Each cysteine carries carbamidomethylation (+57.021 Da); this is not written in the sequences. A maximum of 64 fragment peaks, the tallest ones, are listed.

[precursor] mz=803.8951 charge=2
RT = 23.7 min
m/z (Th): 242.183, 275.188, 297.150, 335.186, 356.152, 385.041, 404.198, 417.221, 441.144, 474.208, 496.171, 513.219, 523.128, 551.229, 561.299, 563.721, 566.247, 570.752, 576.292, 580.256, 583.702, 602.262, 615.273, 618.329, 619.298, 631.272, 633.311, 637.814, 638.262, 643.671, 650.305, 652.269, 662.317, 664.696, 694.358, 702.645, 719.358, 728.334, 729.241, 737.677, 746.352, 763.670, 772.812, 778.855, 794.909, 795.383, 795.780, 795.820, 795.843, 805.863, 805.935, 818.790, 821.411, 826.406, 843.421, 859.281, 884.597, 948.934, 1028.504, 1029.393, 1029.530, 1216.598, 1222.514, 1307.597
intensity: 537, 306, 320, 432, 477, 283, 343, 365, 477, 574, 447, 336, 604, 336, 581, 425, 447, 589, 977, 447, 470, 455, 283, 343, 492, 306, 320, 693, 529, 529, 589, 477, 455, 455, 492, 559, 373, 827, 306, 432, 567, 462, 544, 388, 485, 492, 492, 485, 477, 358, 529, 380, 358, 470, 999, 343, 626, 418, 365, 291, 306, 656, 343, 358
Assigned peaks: 618.329 y5+; 843.421 y7+ +PQ; 1028.504 y9+ +AN; 1216.598 y11+ +ST; 650.305 b7+; 826.406 y7-NH3+; 746.352 b8-H2O+; 795.383 p-NH3++
What it could be:
1) GYIGSTANPQNTEVR, fairly confident
PTMs: none; Formula: C67H107N21O25; Calculated mass: 1605.7747 Da; Error: +0.6 ppm; Cleavages seen: 5 of 14; Protein's organism: Caulobacter vibrioides; Neutral mass: 1605.776 Da; Residues the ladder does not order: G1-G4, S5-T6, P9-Q10, N11-R15

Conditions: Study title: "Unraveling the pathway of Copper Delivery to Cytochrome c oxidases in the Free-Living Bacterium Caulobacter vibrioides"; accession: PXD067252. The analysed material came from Caulobacter vibrioides NA1000. Recorded for this sample: strain: NA1000; material: whole cells. Protease used: trypsin. Instrument | timsTOF Pro.